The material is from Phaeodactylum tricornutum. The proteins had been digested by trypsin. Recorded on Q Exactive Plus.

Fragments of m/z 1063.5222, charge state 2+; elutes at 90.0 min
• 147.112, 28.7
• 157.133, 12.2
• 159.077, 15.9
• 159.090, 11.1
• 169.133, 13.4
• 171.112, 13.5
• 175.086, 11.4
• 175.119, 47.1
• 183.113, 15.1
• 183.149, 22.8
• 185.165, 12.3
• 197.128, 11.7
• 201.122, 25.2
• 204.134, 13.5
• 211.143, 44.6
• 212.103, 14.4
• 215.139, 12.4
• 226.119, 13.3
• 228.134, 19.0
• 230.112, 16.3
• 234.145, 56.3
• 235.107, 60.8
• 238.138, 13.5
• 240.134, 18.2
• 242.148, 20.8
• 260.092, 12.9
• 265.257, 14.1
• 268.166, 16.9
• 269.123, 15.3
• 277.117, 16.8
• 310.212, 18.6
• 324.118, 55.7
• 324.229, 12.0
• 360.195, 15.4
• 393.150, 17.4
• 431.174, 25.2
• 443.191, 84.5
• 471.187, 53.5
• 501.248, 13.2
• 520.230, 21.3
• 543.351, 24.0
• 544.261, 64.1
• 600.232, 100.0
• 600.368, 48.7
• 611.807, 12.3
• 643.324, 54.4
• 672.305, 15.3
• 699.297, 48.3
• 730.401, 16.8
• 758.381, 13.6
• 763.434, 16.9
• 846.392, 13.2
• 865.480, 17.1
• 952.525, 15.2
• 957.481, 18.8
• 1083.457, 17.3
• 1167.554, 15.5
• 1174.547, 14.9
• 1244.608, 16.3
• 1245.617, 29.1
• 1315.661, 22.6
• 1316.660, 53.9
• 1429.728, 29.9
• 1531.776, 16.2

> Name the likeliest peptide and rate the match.
(pyro)-QPDFEVLASYETYGPLVSK
Confidence: almost certain

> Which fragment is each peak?
147.11 [y1]; 234.15 [y2]; 268.17 [internal GPL]; 310.21 [internal PLV]; 324.12 [b3]; 443.19 [a4]; 471.19 [b4]; 543.35 [y5]; 600.23 [b5]; 600.37 [y6]; 699.30 [b6]; 763.43 [y7]

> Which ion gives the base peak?
It is b5 at m/z 600.232: the first 5 residues (QPDFE), charge 1+.